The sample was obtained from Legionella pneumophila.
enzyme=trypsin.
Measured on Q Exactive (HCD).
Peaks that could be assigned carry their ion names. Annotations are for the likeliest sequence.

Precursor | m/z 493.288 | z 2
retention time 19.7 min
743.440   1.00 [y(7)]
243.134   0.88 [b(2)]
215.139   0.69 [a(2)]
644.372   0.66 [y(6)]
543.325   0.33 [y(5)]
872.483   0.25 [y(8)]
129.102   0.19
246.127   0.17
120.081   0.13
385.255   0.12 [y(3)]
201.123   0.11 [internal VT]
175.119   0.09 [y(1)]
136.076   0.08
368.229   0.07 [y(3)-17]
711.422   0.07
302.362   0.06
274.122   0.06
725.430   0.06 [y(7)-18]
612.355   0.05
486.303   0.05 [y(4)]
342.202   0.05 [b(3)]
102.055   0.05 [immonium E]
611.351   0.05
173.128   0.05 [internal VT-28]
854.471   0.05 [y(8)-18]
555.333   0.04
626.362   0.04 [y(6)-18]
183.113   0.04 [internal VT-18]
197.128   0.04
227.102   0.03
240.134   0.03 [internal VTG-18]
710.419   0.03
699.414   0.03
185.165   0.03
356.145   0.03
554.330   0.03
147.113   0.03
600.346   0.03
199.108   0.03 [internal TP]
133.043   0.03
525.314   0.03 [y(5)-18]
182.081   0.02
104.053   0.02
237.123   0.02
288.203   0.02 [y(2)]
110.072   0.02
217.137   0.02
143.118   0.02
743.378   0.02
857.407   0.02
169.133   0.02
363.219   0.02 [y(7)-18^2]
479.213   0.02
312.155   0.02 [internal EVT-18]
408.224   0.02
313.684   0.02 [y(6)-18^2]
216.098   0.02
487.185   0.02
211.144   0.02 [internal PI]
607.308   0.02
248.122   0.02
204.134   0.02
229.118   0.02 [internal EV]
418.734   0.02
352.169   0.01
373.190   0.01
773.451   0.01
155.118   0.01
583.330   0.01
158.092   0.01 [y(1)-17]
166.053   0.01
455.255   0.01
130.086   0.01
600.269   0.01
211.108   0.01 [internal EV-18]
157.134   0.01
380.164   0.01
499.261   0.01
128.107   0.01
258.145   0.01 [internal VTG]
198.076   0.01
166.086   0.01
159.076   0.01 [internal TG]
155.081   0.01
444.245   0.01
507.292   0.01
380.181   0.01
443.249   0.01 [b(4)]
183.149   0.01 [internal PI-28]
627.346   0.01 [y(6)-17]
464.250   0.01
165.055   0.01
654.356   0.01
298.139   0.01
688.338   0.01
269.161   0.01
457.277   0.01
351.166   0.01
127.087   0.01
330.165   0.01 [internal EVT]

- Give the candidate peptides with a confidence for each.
  IEVTGTPIR (99%)

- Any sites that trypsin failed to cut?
  No, none.